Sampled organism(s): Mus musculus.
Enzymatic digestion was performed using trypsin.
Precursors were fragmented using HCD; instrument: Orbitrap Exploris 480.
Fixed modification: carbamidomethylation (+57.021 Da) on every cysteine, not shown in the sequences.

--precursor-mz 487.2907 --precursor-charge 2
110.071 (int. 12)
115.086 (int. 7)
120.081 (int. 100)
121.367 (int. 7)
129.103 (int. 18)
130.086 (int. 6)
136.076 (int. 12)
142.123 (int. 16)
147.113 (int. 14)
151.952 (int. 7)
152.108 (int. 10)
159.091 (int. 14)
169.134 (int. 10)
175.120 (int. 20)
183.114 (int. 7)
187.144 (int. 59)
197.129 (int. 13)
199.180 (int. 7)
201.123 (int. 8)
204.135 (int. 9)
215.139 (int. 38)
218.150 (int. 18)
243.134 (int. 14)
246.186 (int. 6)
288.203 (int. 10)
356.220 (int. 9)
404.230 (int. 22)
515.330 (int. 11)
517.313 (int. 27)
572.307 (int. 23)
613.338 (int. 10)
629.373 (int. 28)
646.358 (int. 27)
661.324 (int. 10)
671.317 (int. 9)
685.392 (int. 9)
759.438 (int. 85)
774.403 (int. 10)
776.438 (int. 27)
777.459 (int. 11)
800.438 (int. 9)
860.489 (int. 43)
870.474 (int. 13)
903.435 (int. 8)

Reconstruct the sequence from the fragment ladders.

At charge 2+, a precursor m/z of 487.2907 gives a neutral mass of 972.567 Da.

y series, C-terminal end first, starting from the mass of water plus a proton (19.018):
y1 147.113: +128.095 = K
y2 218.150: +71.037 = A
y3 404.230: +186.080 = W
y4 517.313: +113.083 = L/I
y5 646.358: +129.045 = E
y6 759.438: +113.080 = L/I
y7 860.489: +101.051 = T
Whole peptide (MH+) minus the last y ion: 113.09 = L/I

The peptide assignment is LTLELWAK, for which the calculated mass is 972.564 Da. The masses do not tell L from I, so that choice is not read from the ladders.

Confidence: 99%
Assigned peaks:
| m/z | ion |
|---|---|
| 147.11 | y1 |
| 218.15 | y2 |
| 404.23 | y3 |
| 517.31 | y4 |
| 646.36 | y5 |
| 759.44 | y6 |
| 860.49 | y7 |
| 215.14 | b2 |
| 129.10 | y1-H2O |
| 130.09 | y1-NH3 |
| 201.12 | y2-NH3 |
| 197.13 | b2-H2O |
| 187.14 | a2 |
| 243.13 | int. LE |
| 356.22 | int. LEL |
| 159.09 | imm(W) |